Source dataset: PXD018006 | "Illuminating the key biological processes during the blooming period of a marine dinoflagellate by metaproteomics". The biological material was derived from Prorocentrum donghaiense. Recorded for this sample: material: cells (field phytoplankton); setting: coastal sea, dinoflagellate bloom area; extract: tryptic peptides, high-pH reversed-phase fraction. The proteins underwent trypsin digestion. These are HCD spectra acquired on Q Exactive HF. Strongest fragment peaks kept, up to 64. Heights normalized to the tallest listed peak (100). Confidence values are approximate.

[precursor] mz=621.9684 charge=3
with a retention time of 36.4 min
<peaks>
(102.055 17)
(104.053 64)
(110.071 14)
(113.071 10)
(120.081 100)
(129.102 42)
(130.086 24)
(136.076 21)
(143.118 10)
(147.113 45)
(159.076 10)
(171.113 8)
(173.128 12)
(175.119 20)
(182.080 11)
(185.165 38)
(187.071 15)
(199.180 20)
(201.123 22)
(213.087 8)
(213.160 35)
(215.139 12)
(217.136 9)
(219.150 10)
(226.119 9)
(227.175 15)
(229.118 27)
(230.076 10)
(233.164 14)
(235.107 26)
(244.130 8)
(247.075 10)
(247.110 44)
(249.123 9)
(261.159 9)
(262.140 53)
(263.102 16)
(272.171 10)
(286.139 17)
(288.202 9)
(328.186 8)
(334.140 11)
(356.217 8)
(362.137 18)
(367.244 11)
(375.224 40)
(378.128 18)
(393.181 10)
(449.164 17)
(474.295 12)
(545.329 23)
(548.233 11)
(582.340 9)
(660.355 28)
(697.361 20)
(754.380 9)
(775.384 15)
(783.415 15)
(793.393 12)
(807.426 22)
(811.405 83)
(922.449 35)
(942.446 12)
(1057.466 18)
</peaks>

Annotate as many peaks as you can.
M immonium 104.05, F immonium 120.08, y1-H2O 129.10, y1-NH3 130.09, internal AV-CO 143.12, y1 147.11, internal AD-CO 159.08, internal AV 171.11, internal LS-CO 173.13, b3-H2O^2+ 175.12, internal VI-CO 185.17, internal AD 187.07, internal LS 201.12, internal VI 213.16, internal ID 229.12, internal DGG 230.08, internal DF-CO 235.11, y2-H2O 244.13, internal MD 247.08, y2 262.14, internal DF 263.10, internal DAV 286.14, internal VID 328.19, internal FDA 334.14, b3 367.24, y3 375.22, internal DFD 378.13, internal DFDA 449.16, y4 474.30, y5 545.33, b6 582.34, y6 660.36, b7 697.36, b8 754.38, a9 783.42, b9-H2O 793.39, y7 807.43, b9 811.41, y8 922.45, b10 942.45, b11 1057.47

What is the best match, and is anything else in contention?
RPLSGADGGMDFDAVIDK
Match probability: 0.99
Other possibilities: n/a